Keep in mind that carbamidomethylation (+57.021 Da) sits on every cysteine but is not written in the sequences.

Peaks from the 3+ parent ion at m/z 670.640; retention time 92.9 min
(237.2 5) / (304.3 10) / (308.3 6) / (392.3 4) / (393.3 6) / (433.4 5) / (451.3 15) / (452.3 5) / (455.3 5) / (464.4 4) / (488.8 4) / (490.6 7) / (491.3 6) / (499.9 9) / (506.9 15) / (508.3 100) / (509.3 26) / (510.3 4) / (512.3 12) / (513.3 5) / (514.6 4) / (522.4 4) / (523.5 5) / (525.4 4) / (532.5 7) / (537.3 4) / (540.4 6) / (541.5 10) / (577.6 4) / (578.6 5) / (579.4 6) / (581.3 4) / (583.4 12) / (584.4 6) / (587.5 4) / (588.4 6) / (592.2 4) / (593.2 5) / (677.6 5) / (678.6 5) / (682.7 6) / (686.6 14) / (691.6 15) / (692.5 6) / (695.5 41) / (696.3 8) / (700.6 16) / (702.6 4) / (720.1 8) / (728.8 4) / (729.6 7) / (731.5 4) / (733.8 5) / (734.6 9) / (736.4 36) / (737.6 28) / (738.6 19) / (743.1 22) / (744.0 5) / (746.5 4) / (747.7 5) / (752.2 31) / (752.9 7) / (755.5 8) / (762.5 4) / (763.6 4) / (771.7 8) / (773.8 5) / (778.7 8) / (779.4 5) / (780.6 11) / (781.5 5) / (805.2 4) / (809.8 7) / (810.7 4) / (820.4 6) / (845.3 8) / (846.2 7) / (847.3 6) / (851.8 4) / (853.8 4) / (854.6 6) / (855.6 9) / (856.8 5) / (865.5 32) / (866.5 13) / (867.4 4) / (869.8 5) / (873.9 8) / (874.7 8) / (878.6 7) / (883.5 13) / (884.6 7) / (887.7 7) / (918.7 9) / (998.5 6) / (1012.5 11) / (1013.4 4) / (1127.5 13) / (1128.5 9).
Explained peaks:
- b2, 237.2
- y2, 304.3
- b3, 308.3
- y3, 451.3
- y3 iso1, 452.3
- b4, 455.3
- b10 2+, 499.9
- y8 2+, 506.9
- y4, 508.3
- y4 iso1, 509.3
- b5, 512.3
- b5 iso1, 513.3
- a6, 583.4
- b13-H2O 2+, 686.6
- y12-H2O 2+, 691.6
- b13 2+, 695.5
- y12 2+, 700.6
- y6, 736.4
- b14-H2O 2+, 743.1
- b14 2+, 752.2
- b8, 755.5
- y14 2+, 778.7
- b15 2+, 780.6
- y7, 865.5
- y7 iso1, 866.5
- b9, 883.5
- b9 iso1, 884.6
- b17 2+, 918.7
- b10, 998.5
- y8, 1012.5
- y8 iso1, 1013.4
- y9, 1127.5
- y9 iso1, 1128.5
Interpretation: VHAFGVGSQDM(ox)EDIGFER
Estimated confidence: 99%
Modified residues: oxidation on M11 | Intensity explained: 57% | Bond coverage: 15 of 17 | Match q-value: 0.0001 | Protein: Lipid-A-disaccharide synthase (B9G79_11350, A0A1Z3N9H0) | Species: Bdellovibrio bacteriovorus | Neutral mass: 2008.898 Da

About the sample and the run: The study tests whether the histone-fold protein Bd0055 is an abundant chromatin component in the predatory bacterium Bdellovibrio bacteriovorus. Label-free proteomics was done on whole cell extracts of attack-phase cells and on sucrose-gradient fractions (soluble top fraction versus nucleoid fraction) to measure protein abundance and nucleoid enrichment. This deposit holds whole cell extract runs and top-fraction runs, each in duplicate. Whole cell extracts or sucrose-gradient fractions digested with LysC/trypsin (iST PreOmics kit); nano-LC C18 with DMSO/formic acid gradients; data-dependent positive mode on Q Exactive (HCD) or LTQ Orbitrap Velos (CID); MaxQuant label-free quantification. Recorded for this sample: organism: Bdellovibrio bacteriovorus; material: cells; extract: sucrose gradient top fraction (soluble cytosolic proteins); method: LTQ Orbitrap Velos, CID, 120 min stepped gradient. Digestion enzyme: trypsin. Fragment ions were generated by CID. Expect fragment mass errors of up to 0.5 m/z.